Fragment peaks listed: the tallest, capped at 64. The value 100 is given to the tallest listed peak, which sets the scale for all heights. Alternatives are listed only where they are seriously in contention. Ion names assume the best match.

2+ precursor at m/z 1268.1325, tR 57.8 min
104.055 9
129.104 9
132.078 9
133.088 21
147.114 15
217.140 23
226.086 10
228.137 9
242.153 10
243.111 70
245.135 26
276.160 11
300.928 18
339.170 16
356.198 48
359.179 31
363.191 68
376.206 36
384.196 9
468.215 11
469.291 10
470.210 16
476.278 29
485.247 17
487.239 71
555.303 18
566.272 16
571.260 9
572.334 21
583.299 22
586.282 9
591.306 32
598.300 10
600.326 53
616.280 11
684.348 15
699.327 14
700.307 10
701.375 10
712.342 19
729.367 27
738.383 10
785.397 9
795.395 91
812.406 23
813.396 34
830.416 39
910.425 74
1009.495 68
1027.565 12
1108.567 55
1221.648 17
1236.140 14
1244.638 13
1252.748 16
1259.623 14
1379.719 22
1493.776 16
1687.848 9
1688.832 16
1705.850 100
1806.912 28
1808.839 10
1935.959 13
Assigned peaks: 104.06 = immonium M | 129.10 = y1-H2O+ | 147.11 = y1+ | 217.14 = a2+ | 228.14 = int(LN) | 242.15 = int(QL) | 243.11 = int(NQ) | 245.14 = b2+ | 276.16 = y2+ | 356.20 = int(LNQ) | 359.18 = b3+ | 363.19 = y3+ | 470.21 = b4-NH3+ | 476.28 = y4+ | 487.24 = b4+ | 572.33 = a5+ | 583.30 = b5-NH3+ | 591.31 = y5+ | 600.33 = b5+ | 701.38 = a6+ | 712.34 = b6-NH3+ | 729.37 = b6+ | 738.38 = y14-H2O++ | 795.40 = y7+ | 812.41 = b7-H2O+ | 813.40 = b7-NH3+ | 830.42 = b7+ | 910.43 = y8+ | 1009.50 = y9+ | 1108.57 = y10+ | 1221.65 = y11+ | 1259.62 = precursor-NH3++ | 1379.72 = y13+ | 1493.78 = y14+ | 1687.85 = y16-H2O+ | 1688.83 = y16-NH3+ | 1705.85 = y16+ | 1806.91 = y17+ | 1935.96 = y18+
Ranking:
  MLNQLETPDNGTIVVDGFDISEK, firm
Mods: none
Molecular formula: C109H175N27O40S
Error: +11.6 ppm

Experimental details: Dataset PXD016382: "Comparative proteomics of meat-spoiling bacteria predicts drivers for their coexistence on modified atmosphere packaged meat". Conditions of this sample: material: bacterial cells; medium: meat simulation medium; time: exponential growth phase. Digestion of the proteins employed trypsin. For these measurements the instrument was Q Exactive HF-X and fragmentation was done by HCD.